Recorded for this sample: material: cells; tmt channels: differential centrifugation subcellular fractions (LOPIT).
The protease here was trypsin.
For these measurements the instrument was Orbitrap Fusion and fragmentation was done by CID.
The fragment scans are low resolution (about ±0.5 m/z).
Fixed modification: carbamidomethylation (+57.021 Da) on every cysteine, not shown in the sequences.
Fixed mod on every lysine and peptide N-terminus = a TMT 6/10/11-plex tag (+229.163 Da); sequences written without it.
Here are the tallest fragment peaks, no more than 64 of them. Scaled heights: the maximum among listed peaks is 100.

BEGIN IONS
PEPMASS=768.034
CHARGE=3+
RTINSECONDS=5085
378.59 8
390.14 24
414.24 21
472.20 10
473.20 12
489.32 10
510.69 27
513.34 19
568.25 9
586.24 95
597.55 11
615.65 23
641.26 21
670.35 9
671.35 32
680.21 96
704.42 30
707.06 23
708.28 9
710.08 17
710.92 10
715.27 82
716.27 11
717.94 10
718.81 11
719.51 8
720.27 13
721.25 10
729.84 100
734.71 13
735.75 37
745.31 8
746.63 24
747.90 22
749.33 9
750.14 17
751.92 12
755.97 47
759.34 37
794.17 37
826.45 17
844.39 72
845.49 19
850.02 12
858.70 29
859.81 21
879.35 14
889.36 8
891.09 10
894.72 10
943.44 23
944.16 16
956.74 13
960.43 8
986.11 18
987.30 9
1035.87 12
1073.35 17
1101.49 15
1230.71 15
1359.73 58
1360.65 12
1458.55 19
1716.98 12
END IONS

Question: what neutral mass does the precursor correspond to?
2301.080 Da, from (m/z − 1.00728) × 3.

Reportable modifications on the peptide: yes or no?
Negative.

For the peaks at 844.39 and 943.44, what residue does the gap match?
Gap: 99.05 | Match: valine (V) | Residue mass: 99.07

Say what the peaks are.
390.14: y4, 414.24: b2, 472.20: y9 2+ or y5-NH3, 489.32: y5, 513.34: b3, 568.25: y6-H2O, 586.24: y6, 615.65: b9 2+, 641.26: b4, 671.35: b10-H2O 2+, 680.21: b10 2+, 715.27: y7, 729.84: b11 2+, 794.17: b12 2+, 826.45: y8-H2O, 844.39: y8, 845.49: y8 isotope, 850.02: b13-H2O 2+, 858.70: b13 2+, 943.44: y9, 1035.87: b17 2+, 1101.49: b8, 1359.73: b10, 1360.65: b10 isotope, 1458.55: b11

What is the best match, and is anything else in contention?
AIVQDDDDEEVEEPVGTGR
Certainty: 99%
Competing matches: none close

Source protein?
Armadillo-type fold (PAPYR_6159, A0ABQ8UIE4), residues 96 to 114.

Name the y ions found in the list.
y4, y5, y6, y7, y8 and y9.

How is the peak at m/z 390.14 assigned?
The ion at m/z 390.14 is y4, corresponding to the last 4 residues (GTGR), charge 1+.

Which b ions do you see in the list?
b2, b3, b4, b8, b9, b10, b11, b12, b13 and b17.